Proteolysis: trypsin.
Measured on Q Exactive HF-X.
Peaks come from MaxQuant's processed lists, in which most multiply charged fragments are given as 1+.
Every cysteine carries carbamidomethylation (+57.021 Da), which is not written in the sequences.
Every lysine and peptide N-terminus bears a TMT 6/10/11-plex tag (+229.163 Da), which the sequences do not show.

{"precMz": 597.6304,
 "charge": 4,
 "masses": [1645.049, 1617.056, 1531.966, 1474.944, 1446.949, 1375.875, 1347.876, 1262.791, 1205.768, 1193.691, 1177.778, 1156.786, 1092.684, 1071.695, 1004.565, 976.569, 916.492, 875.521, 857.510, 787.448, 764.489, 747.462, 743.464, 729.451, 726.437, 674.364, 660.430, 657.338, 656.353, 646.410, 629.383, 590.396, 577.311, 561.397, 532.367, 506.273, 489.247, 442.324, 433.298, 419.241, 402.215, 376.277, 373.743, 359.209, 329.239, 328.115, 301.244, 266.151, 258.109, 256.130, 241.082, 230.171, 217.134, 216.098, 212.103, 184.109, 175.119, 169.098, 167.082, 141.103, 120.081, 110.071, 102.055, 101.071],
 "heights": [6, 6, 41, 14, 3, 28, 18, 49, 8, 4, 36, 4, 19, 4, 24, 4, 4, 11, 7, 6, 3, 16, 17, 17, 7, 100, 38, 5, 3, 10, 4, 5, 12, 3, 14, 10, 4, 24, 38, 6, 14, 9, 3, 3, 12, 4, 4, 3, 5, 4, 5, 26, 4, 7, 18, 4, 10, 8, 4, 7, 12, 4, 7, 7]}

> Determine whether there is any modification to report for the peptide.
No.

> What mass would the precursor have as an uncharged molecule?
M = (m/z − 1.00728) × 4 = 2386.492 Da.

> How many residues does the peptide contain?
17 amino acid residues.

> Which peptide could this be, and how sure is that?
{"FGTSLKIGIVGLPNVGK": 0.99}

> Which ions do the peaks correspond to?
376.277 (y1); 433.298 (y2); 532.367 (y3); 646.410 (y4); 743.464 (y5); 1092.684 (b6); 1205.768 (b7); 1262.791 (b8); 1375.875 (b9); 1474.944 (b10); 1531.966 (b11); 1645.049 (b12); 629.383 (y4-NH3); 726.437 (y5-NH3); 1177.778 (a7); 1347.876 (a9); 1446.949 (a10); 1617.056 (a12); 120.081 (immonium F); 230.171 (tag ion)